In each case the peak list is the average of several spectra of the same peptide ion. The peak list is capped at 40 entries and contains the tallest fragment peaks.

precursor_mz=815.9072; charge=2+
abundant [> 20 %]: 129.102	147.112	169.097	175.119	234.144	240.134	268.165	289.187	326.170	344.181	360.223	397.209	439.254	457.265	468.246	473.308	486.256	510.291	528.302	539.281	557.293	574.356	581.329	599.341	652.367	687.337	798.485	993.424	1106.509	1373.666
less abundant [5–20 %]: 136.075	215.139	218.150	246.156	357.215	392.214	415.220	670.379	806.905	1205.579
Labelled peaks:
129.102,y1-H2O
136.075,immonium Y
147.112,y1
234.144,y2
240.134,b2-H2O
268.165,internal-PAV
397.209,y3
468.246,y4
539.281,y5
687.337,y13 2+
806.905,p-H2O 2+
993.424,y9
1106.509,y10
1205.579,y11
1373.666,y13
Candidates:
  EKPAVLGHD(+15.99)EAAYSK | high, 99%
Molecular formula: C71H111N19O25; Matched intensity: 39%; Protein match: Peptidoglycan-associated lipoprotein (pal, P0A912)

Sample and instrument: Sample species: Escherichia coli. For these spectra the fragmentation method was HCD.